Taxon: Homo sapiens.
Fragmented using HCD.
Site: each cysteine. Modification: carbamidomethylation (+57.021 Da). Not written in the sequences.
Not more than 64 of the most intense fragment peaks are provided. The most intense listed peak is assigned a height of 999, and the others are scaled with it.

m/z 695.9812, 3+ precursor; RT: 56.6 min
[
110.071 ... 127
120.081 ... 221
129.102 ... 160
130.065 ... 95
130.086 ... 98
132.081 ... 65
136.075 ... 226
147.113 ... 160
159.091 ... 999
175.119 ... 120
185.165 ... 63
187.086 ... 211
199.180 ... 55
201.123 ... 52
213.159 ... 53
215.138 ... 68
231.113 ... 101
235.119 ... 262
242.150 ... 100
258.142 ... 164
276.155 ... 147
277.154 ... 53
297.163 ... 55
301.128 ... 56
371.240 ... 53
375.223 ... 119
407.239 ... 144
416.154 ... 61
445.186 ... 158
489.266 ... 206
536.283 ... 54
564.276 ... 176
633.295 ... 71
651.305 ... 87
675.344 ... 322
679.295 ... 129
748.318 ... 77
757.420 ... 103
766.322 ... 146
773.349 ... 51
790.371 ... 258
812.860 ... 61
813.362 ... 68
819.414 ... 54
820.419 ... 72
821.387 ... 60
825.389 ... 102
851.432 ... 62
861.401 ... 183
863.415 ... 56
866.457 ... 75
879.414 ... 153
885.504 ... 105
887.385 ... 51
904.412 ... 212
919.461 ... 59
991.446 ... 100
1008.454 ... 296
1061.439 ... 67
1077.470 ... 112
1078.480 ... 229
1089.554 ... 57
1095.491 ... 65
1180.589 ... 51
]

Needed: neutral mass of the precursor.
Computed: 2084.922 Da. Method: (m/z − 1.00728) × 3.

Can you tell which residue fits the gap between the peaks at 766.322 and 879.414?
Between the peaks lies a gap of 113.092, matching leucine or isoleucine (L/I), for which the residue mass is 113.084.

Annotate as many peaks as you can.
* 147.113 = y1 +K
* 276.155 = y2 +E
* 375.223 = y3 +V
* 489.266 = y4 +N
* 675.344 = y5 +W
* 790.371 = y6 +D
* 904.412 = y7 +N
* 991.446 = y8 +S
* 1078.480 = y9 +S
* 445.186 = b3 +(pyro)-QFW
* 679.295 = b5 +PH
* 766.322 = b6 +S
* 879.414 = b7 +I
* 1008.454 = b8 +E
* 1095.491 = b9 +S
* 129.102 = y1-H2O
* 130.086 = y1-NH3
* 258.142 = y2-H2O
* 773.349 = y6-NH3
* 887.385 = y7-NH3
* 812.860 = y14-NH3++
* 748.318 = b6-H2O
* 861.401 = b7-H2O
* 1077.470 = b9-H2O
* 231.113 = a2
* 651.305 = a5
* 201.123 = int SI
* 235.119 = int PH
* 301.128 = int WN
* 416.154 = int NDW
* 564.276 = int PHSIE
* 110.071 = imm H
* 120.081 = imm F
* 159.091 = imm W
* 813.362 = y14-NH3++ isotope

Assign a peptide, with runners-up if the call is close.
{"(pyro)-QFWPHSIESSNDWNVEK": "very high"}

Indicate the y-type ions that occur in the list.
y1, y2, y3, y4, y5, y6, y7, y8 and y9.

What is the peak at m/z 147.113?
m/z 147.113: y1, the last residue (K), charge 1+.

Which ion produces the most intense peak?
At m/z 159.091: imm W, corresponding to the immonium ion of tryptophan.